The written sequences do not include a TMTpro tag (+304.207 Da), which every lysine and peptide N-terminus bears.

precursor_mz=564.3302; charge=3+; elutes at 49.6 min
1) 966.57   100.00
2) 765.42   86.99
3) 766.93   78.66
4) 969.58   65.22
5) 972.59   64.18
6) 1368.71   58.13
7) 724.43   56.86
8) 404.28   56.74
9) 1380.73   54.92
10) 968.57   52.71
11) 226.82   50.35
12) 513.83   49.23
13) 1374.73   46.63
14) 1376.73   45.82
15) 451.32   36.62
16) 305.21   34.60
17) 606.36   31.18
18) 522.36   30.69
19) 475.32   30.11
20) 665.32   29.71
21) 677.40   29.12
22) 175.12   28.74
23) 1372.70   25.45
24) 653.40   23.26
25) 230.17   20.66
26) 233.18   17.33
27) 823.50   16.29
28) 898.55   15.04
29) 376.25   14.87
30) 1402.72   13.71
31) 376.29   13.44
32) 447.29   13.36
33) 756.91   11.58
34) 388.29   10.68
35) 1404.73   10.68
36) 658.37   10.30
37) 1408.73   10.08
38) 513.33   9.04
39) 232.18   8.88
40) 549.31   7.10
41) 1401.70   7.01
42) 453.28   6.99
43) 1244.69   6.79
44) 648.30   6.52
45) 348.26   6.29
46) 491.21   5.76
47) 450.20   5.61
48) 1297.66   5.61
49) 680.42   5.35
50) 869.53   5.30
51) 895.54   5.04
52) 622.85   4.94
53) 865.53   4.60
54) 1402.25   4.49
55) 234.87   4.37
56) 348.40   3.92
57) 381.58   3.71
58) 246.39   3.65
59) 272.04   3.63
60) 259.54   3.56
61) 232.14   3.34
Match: AAFKPTYER
Assignment confidence: 0.90
Formula: C66[13C]14H125N15[15N]4O20
Precursor mass error: -0.7 ppm
Share of listed intensity explained: 15%
Cleavages seen: 5 of 8
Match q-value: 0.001
Identified fragments:
- y1, 175.12
- intact tag, 305.21
- a1, 348.26
- b1, 376.25
- b2, 447.29
- y3-NH3, 450.20
- b4(2+), 513.83
- y6(2+), 549.31
- y7(2+), 622.85
- y5-NH3, 648.30
- y8(2+), 658.37
- y5, 665.32
- y7, 1244.69

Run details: Proteolytic enzyme: trypsin. The spectra were recorded on Orbitrap Fusion Lumos.